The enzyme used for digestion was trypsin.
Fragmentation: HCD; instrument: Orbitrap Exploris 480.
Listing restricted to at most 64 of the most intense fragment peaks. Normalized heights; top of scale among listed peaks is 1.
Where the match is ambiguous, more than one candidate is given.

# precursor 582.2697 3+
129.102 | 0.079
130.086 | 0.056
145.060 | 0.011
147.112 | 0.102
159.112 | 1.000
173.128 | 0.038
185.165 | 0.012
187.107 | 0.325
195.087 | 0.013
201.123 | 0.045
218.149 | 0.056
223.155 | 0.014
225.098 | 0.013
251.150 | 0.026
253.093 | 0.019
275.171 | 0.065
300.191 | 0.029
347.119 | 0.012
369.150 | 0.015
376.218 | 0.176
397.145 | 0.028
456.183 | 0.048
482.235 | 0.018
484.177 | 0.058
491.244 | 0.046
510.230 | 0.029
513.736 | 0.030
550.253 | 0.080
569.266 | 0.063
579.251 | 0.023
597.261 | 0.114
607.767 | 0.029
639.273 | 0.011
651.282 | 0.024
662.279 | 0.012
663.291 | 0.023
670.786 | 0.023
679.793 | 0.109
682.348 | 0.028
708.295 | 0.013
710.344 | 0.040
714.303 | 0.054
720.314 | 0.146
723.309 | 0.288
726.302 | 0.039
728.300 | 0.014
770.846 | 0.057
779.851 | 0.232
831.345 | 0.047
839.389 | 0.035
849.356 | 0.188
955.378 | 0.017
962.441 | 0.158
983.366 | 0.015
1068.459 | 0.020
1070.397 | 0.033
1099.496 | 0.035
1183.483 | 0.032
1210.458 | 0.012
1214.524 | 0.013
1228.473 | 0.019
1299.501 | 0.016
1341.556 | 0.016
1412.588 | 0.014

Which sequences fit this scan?
- SVLSGSDHLEGGDDTGAK [99%]

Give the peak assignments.
- y1-H2O, 129.102
- y1-NH3, 130.086
- internal SG, 145.060
- y1, 147.112
- a2, 159.112
- b2, 187.107
- y2-NH3, 201.123
- y2, 218.149
- internal HL-CO, 223.155
- internal DH-CO, 225.098
- internal HL, 251.150
- internal DH, 253.093
- y3, 275.171
- b3, 300.191
- internal SGSD, 347.119
- y4, 376.218
- internal GSDH, 397.145
- y5, 491.244
- y11++, 550.253
- y12++, 607.767
- y13++, 651.282
- y7, 663.291
- y14-H2O++, 670.786
- y14++, 679.793
- y15-H2O++, 714.303
- y8, 720.314
- y15++, 723.309
- y16-H2O++, 770.846
- y16++, 779.851
- y9-H2O, 831.345
- y9, 849.356
- y10, 962.441
- y11, 1099.496
- y12, 1214.524
- y14-NH3, 1341.556